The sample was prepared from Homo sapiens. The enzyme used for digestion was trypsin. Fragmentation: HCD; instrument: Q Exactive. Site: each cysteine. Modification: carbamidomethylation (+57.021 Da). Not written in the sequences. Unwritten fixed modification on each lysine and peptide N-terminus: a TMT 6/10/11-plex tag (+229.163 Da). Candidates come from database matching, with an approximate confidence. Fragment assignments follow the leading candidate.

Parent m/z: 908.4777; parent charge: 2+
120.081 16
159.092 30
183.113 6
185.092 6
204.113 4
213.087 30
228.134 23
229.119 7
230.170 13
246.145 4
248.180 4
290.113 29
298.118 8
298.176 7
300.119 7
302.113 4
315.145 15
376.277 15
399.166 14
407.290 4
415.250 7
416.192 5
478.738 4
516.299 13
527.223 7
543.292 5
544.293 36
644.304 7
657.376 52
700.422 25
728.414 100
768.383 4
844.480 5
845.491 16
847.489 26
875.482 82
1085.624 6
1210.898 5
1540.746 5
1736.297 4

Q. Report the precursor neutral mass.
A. 1814.941 Da, where the mass equals 2 times (m/z − 1.00728).

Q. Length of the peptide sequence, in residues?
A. It has 14 residues.

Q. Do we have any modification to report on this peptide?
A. No, nothing to report.

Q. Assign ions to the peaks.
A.
246.145  y2 +QV
644.304  y5 +PDW
415.250  b2 +GQ
544.293  b3 +E
657.376  b4 +L
728.414  b5 +A
875.482  b6 +F
1085.624  b8 +PL
228.134  y2-H2O
229.119  y2-NH3
516.299  a3
700.422  a5
847.489  a6
185.092  int(SP)
213.087  int(PD)
298.176  int(PLS)
300.119  int(SPD)
302.113  int(DW)
315.145  int(WQ)
399.166  int(PDW)
527.223  int(PDWQ)
120.081  F immonium
159.092  W immonium
230.170  intact tag

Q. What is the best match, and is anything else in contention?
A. GQELAFPLSPDWQV, confident, 99%

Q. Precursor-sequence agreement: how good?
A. The calculated value is m/z 908.4776, and the resulting error is +0.1 ppm.

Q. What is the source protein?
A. Elongation factor 1-gamma (EEF1G, P26641), residues 379 to 392.

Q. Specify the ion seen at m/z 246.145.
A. The ion y2 accounts for m/z 246.145: the last 2 residues (QV), charge 1+.

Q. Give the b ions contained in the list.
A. b2, b3, b4, b5, b6 and b8.